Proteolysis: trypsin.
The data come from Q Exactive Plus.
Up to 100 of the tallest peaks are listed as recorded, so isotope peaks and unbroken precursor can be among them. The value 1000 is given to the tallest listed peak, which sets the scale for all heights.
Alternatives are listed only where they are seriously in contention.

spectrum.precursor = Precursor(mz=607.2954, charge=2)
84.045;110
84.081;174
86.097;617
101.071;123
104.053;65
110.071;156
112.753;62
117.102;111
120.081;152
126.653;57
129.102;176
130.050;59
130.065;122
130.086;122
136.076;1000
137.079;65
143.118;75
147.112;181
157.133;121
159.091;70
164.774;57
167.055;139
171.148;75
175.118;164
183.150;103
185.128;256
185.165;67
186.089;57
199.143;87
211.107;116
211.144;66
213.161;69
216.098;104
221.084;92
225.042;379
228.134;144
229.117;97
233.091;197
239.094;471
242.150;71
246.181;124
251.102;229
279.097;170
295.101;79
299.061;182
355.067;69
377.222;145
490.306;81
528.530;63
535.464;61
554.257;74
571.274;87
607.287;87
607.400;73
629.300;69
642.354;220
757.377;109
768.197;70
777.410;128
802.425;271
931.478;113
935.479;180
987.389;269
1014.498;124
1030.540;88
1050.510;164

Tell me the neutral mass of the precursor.
Neutral mass: 1212.576 Da; formula: (m/z − 1.00728) × 2.

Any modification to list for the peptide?
No, there is none to report.

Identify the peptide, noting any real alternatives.
- YDGTDTAIMVK	90%

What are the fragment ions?
ion	m/z
imm. K-NH3	84.081
imm. L/I	86.097
imm. M	104.053
y(1)-H2O+	129.102
y(1)-NH3+	130.086
imm. Y	136.076
imm. Y iso1	137.079
y(1)+	147.112
y(2)+	246.181
a(2)+	251.102
b(2)+	279.097
y(3)+	377.222
y(4)+	490.306
p++	607.287
y(7)+	777.410
y(9)+	935.479
y(10)+	1050.510